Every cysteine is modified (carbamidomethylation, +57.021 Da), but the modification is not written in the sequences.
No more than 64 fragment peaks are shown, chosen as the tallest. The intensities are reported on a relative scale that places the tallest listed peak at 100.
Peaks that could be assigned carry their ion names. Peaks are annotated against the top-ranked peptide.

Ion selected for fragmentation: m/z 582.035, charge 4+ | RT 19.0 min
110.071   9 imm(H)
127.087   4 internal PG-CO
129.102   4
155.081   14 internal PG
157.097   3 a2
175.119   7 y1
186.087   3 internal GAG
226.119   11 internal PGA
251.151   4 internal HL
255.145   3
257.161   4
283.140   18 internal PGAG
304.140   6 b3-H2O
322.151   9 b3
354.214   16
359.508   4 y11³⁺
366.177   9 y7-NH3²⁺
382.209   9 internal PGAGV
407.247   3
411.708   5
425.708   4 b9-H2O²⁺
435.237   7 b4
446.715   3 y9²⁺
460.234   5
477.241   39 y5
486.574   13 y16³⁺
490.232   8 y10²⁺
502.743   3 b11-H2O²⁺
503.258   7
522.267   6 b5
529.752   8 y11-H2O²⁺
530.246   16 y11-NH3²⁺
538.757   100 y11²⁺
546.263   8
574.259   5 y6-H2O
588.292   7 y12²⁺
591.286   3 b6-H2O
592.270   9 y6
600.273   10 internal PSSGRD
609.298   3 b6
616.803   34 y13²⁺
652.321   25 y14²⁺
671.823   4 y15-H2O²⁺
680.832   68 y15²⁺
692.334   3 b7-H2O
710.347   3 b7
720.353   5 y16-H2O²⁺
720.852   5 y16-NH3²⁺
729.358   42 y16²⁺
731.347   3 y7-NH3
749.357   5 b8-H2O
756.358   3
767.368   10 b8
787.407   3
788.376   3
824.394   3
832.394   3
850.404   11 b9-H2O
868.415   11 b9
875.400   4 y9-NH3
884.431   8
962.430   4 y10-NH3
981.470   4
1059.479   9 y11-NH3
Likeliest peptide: PSHLSSTGTPGAGVPSSGRDGGTSR
Reliability: confident, 99%
Theoretical neutral mass: 2324.1105 Da | Bond coverage: 17 of 24 | Neutral mass: 2324.111 Da | Residues the ladder does not order: P1-H3, S17-R19, G21-S24

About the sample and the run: The sample: run type: standard. Fragmentation type: HCD. No biological sample was used; the peptides were synthesised.